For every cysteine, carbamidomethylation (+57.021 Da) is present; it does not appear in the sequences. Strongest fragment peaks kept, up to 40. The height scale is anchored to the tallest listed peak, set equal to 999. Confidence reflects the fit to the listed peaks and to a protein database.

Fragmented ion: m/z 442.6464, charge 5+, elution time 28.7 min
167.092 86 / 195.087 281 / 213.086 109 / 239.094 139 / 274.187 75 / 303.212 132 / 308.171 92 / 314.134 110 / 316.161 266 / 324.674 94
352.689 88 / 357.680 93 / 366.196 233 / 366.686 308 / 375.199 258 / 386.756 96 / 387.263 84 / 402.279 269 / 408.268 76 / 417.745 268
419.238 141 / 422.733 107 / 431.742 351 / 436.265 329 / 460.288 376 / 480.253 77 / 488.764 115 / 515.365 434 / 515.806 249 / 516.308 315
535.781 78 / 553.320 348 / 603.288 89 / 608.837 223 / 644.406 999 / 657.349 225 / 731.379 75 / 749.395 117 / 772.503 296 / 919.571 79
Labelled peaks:
303.212  y2
402.279  y3
515.365  y4
644.406  y5
772.503  y6
386.756  y6^2+
919.571  y7
460.288  y7^2+
553.320  y9^2+
436.265  b4
324.674  b6^2+
749.395  b7
375.199  b7^2+
431.742  b8^2+
488.764  b9^2+
515.806  y8-H2O^2+
608.837  y10-NH3^2+
419.238  b4-NH3
316.161  b6-NH3^2+
731.379  b7-H2O
366.196  b7-H2O^2+
366.686  b7-NH3^2+
422.733  b8-H2O^2+
480.253  b9-NH3^2+
408.268  a4
167.092  internal-GH-CO
195.087  internal-GH
213.086  internal-PD
308.171  internal-LGH
314.134  internal-PDT
516.308  y8-H2O^2+ iso1
Potential peptides:
- KLGHPDTLNQGEFKELVRK, 0.99
Molecular formula: C98H161N29O29
Calculated mass: 2208.2015 Da
Intensity explained: 86%
Bond coverage: 12 of 18
Protein: Protein S100-A9 (S100A9, P06702)
Location: 25-43
Protein's organism: Homo sapiens

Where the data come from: The biological material was derived from Homo sapiens. The fragmentation method was HCD.